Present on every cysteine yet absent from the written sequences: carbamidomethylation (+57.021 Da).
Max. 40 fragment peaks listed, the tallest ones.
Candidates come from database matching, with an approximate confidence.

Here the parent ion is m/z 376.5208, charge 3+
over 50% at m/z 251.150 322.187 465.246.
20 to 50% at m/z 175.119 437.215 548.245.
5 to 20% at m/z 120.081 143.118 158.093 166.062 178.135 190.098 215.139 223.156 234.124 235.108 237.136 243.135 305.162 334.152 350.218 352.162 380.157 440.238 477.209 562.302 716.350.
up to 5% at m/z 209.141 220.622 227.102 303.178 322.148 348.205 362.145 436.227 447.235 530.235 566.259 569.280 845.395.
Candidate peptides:
1. LVHDPEFDR	likely, 65%
2. LHVDPEFDR	long shot, 25%
3. LVHDPEDFR	long shot, 10%
Precursor neutral mass: 1126.541 Da
Peak labels, taking the likeliest candidate: y1 at 175.119 | y3 at 437.215 | y4 at 566.259 | b3 at 350.218 | b4 at 465.246 | b5 at 562.302 | y1-NH3 at 158.093 | y4-H2O at 548.245 | b4-H2O at 447.235 | VHD internal at 352.162 | imm F at 120.081

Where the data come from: Organism of origin: Homo sapiens. Experimental condition: material: subcutaneous abdominal adipose tissue; clinical group: morbid obesity; time: baseline (at surgery). Digest: trypsin. Fragment spectra were generated by HCD and measured on Q Exactive HF.